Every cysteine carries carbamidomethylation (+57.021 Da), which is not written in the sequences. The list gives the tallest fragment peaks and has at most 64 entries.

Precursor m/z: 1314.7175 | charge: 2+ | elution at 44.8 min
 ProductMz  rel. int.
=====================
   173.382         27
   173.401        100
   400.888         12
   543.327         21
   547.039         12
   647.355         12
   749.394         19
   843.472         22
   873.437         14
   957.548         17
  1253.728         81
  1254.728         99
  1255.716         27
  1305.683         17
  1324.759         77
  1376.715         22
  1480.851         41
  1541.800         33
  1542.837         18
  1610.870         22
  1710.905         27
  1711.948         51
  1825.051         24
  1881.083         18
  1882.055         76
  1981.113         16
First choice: LTN(deam)GVYVGLTEGVAPTVLTAGAPAVTR
ID confidence: 0.35
Ion assignments: y5 at 543.327, y9 at 843.472, y13 at 1253.728, y13 isotope at 1254.728, y14 at 1324.759, y16 at 1480.851

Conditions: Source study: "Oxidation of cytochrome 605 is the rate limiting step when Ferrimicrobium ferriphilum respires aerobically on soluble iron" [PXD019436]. The sample was prepared from Ferrimicrobium acidiphilum DSM 19497. Recorded for this sample: run type: fraction series; strain: DSM 19497; material: cells; fraction: basic reverse phase fraction 02. The proteins underwent trypsin digestion. Setup: Orbitrap Fusion, HCD.